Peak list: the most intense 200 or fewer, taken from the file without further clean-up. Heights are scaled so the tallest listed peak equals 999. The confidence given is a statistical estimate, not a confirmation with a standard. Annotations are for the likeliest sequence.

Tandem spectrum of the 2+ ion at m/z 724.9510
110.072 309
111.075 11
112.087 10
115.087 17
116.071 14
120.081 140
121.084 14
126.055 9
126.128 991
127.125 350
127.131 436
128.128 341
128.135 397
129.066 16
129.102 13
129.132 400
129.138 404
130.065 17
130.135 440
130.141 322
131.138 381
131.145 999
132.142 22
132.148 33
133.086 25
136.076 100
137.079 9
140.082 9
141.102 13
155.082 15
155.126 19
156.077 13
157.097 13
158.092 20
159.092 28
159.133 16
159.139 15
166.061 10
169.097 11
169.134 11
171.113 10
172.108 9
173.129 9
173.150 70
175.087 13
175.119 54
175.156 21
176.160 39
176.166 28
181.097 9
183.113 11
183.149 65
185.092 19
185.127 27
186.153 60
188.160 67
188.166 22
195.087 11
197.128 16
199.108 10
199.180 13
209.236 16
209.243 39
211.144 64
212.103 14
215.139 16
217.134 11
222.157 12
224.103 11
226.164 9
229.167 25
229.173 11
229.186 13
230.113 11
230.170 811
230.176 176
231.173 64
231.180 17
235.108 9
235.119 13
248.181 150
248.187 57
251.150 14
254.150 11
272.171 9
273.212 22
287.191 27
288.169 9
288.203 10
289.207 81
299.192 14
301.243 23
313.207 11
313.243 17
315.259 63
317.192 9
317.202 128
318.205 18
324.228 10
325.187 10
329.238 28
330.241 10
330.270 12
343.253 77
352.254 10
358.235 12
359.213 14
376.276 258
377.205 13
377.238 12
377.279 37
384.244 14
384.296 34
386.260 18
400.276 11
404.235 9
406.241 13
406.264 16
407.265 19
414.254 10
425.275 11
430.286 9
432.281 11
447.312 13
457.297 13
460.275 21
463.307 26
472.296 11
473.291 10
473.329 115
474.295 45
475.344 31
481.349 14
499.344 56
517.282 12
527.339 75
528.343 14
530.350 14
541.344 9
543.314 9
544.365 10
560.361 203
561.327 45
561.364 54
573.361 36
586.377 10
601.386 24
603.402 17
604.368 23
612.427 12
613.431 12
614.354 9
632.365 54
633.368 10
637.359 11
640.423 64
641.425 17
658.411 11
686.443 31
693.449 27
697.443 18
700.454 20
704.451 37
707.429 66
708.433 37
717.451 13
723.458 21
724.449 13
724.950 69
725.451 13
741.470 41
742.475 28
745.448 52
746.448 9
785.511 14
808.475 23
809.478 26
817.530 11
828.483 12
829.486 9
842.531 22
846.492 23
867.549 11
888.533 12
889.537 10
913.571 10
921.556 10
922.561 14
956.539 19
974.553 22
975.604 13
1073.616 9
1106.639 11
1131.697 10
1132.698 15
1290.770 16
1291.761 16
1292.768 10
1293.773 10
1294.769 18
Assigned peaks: y1+ +K[+229.1629] (376.276), y2+ +V (475.344), y3+ +Q (603.402), y4+ +T (704.451), y5+ +L (817.530), y7+ +SA (975.604), y8+ +M (1106.639), b1+ +[+229.1629]-L (343.253), b2+ +M (474.295), b3+ +S (561.327), b4+ +A (632.365), b5+ +L (745.448), b6+ +T (846.492), b7+ +Q (974.553), b8+ +V (1073.616), y3-NH3+ (586.377), y4-H2O+ (686.443), b3-H2O+ (543.314), b4-H2O+ (614.354), b6-H2O+ (828.483), b7-H2O+ (956.539), a1+ (315.259), a4+ (604.368), a5+ (717.451), prec++ (724.950), whole tag (230.170), reporter ion (126.128), reporter ion (127.125), reporter ion (127.131), reporter ion (128.128), reporter ion (128.135), reporter ion (129.132), reporter ion (129.138), reporter ion (130.135), reporter ion (130.141), reporter ion (131.138), reporter ion (131.145), reporter ion iso1 (132.142), reporter ion iso1 (132.148), whole tag iso1 (231.173), y1+ iso1 (377.279), b4+ iso1 (633.368), prec++ iso1 (725.451), b5+ iso1 (746.448), b6-H2O+ iso1 (829.486)
Sequence: [+229.1629]-LMSALTQVK[+229.1629]
Match confidence: secure
Molecular formula: C59[13C]8H119N13[15N]2O17S | Calculated monoisotopic mass: 1447.8838 Da | Error: +2.5 ppm | Matched intensity: 64% | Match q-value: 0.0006 | Source protein: Ras GTPase-activating protein nGAP (RASAL2, Q9UJF2) | Residues: 1099-1107

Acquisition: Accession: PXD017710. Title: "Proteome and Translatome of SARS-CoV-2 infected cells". Taxon: Homo sapiens. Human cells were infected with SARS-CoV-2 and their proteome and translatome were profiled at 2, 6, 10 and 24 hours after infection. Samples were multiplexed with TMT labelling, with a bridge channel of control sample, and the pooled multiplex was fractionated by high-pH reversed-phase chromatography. Peptides were generated by digestion with trypsin. Instrument = Q Exactive HF; fragmentation = HCD.